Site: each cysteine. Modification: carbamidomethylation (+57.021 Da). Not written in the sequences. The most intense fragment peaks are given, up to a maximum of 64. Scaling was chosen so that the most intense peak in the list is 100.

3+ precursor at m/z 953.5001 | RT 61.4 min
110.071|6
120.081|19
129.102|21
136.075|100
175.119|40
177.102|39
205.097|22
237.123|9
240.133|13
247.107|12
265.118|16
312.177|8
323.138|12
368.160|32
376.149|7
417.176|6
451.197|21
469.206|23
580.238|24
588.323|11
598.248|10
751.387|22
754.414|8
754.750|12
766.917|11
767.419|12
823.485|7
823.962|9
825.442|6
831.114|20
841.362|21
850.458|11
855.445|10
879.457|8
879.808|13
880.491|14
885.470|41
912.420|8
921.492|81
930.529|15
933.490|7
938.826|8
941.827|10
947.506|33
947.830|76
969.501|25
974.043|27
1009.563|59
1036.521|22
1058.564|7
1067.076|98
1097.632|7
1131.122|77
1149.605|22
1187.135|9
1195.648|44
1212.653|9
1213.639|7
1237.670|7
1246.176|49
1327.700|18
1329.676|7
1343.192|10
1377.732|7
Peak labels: 110.071: imm H | 120.081: imm F | 136.075: imm Y | 175.119: y1 | 177.102: a2 | 205.097: b2 | 237.123: int(YT-28) | 247.107: int(YT-18) | 265.118: int(YT) | 312.177: y2 | 368.160: b3 | 451.197: b4-18 | 469.206: b4 | 580.238: b5-18 | 588.323: y4 | 598.248: b5 | 751.387: y5 | 766.917: y12^2 | 767.419: y12^2 iso1 | 831.114: y21^3 | 850.458: y6 | 855.445: b15^2 | 885.470: y22^3 | 921.492: y7 | 930.529: y15^2 | 947.830: precursor-17^3 | 969.501: b17^2 | 974.043: y16^2 | 1009.563: y17^2 | 1036.521: y8 | 1058.564: y18-17^2 | 1067.076: y18^2 | 1131.122: y19^2 | 1149.605: y9 | 1187.135: y20-17^2 | 1195.648: y20^2 | 1246.176: y21^2 | 1327.700: y22^2
Likeliest peptide: GFYTEKDASTLIRQVLDAVYYLHR
Posterior probability: 0.99
Modified residues: none
Formula: C131H200N34O38
Calculated monoisotopic mass: 2857.4763 Da
Intensity explained: 81%
Order taken from the database: G1-F2, T10-I12, R13-V15, Y21-L22

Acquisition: The biological material was derived from Homo sapiens. Digestion was done with trypsin. Peptide fragmentation: HCD.